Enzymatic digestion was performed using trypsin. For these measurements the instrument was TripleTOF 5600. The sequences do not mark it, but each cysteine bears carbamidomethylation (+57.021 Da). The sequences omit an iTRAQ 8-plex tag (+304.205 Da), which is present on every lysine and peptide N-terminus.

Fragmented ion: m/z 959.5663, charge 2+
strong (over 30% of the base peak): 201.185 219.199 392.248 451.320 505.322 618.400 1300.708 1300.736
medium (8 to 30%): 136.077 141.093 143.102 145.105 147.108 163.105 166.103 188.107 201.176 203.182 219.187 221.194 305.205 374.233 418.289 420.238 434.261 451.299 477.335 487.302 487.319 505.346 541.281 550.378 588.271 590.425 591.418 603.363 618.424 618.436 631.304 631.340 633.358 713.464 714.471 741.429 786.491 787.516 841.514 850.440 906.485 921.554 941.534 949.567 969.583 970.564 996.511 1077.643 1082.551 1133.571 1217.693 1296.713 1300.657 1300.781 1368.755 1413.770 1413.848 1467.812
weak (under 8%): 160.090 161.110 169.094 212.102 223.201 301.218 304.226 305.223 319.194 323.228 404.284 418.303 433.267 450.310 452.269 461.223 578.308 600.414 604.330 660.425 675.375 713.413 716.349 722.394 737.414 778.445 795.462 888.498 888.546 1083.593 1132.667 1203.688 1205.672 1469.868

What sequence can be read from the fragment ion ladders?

A precursor at m/z 959.5663 with charge 2+ means a neutral mass of 1917.118 Da.

From the C-terminus, the y series, with water plus one proton (19.018) as its origin:
y1 451.320: +432.302 = K(+304.21)
y2 550.378: +99.058 = V
y4 841.514: +291.136 = perhaps Q + Y (order unknown)
y5 969.583: +128.069 = Q
y7 1203.688: +234.105 = perhaps A + Y, or F + S, or H + P (order unknown)
Last y ion to whole peptide (MH+): 714.44 = residues left unassigned

b series, N-terminal end first, starting from the mass of a proton (1.007):
b1 392.248: +391.241 = S with the terminal +304.21
b2 505.322: +113.074 = L/I
b3 618.424: +113.102 = L/I
b? 949.567: +331.143 = residues left unassigned
b? 1077.643: +128.076 = Q
b? 1368.755: +291.112 = perhaps Q + Y (order unknown)
b? 1467.812: +99.057 = V
Delta mass, final b ion to full peptide (MH+ minus water): 432.30 = K(+304.21)

Joining the ladders at b 618.424 and y 1203.688: 97.02 = P

Together the steps give SLLP<234.105>Q<291.112>VK, with each open stretch written as its mass. L = Leu or Ile.

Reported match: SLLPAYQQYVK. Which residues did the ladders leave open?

234.105 = AY (calculated 234.100)
291.112 = QY (calculated 291.122)
The peptide's calculated mass is 1917.119 Da.

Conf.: almost certain, 99%
Fragment assignments:
136.077 → immonium Y
392.248 → b1
451.320 → y1
477.335 → a2
487.319 → b2-H2O
505.322 → b2
550.378 → y2
590.425 → a3
600.414 → b3-H2O
618.424 → b3
713.464 → y3
786.491 → b5
841.514 → y4
949.567 → b6
969.583 → y5
1077.643 → b7
1203.688 → y7
1205.672 → b8
1300.708 → y8
1368.755 → b9
1467.812 → b10